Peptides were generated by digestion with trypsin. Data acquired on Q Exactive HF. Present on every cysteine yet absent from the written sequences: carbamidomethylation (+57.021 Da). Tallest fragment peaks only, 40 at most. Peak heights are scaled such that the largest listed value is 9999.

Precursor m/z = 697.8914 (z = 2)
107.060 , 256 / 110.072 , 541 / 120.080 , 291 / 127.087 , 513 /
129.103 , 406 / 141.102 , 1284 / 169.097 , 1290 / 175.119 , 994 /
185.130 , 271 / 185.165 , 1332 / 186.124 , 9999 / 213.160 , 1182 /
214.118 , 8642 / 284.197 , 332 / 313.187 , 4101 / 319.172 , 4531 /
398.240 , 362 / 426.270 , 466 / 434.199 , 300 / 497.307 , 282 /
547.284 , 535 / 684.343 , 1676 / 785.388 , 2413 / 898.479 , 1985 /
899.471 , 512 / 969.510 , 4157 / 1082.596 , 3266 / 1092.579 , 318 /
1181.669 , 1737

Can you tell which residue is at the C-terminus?
R, that is, arginine.

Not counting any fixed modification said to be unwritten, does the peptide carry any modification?
No, none.

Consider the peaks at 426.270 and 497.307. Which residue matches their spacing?
Spacing 71.037 -> alanine (A), residue mass 71.037.

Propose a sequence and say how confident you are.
{"NVVLALTHLDGSR": "99%"}

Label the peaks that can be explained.
- 186.124: a2+
- 214.118: b2+
- 319.172: y3+
- 969.510: y9+
- 313.187: b3+
- 1082.596: y10+
- 785.388: y7+
- 898.479: y8+
- 1181.669: y11+
- 684.343: y6+
- 185.165: internal VL-CO
- 213.160: internal VL
- 175.119: y1+
- 110.072: H immonium
- 547.284: y5+
- 426.270: b4+
- 284.197: internal VLA
- 434.199: y4+
- 497.307: b5+
- 185.130: internal LA

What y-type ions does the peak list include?
y1, y3, y4, y5, y6, y7, y8, y9, y10 and y11.

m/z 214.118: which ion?
Identity of m/z 214.118: b2+ - the first 2 residues (NV), charge 1+.

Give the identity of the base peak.
The signal at m/z 186.124 is annotated a2+: the first 2 residues (NV), charge 1+, minus CO.